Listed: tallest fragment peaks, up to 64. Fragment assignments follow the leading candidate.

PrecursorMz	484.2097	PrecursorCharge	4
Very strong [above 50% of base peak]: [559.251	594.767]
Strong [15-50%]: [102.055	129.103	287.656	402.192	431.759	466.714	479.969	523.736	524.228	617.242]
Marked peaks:
287.656: y4^2+
402.192: y7^2+
466.714: y8^2+
523.736: y9^2+
559.251: y10^2+
594.767: y11^2+
617.242: b5
102.055: imm E
Best candidate: RC(+57.02)GENEAANEGGDNRER
Match confidence: 0.90
Other contenders: -
Chemical formula: C71H116N30O32S
Error: +0.2 ppm
Share of listed intensity explained: 80%
Cleavages seen: 7 of 16
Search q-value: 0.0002
Protein's organism: Toxoplasma gondii
Order taken from the database: R1-N5, G11-D13, N14-R17

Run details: Sample species: Toxoplasma gondii RH. Conditions of this sample: strain: RH Δku80 TATi; material: tachyzoites; treatment: biotin; dose: 150 µM; time: 24 h; medium: ED1 medium in human foreskin fibroblasts; extract: streptavidin pulldown. Protease used: trypsin. Data were collected on Q Exactive.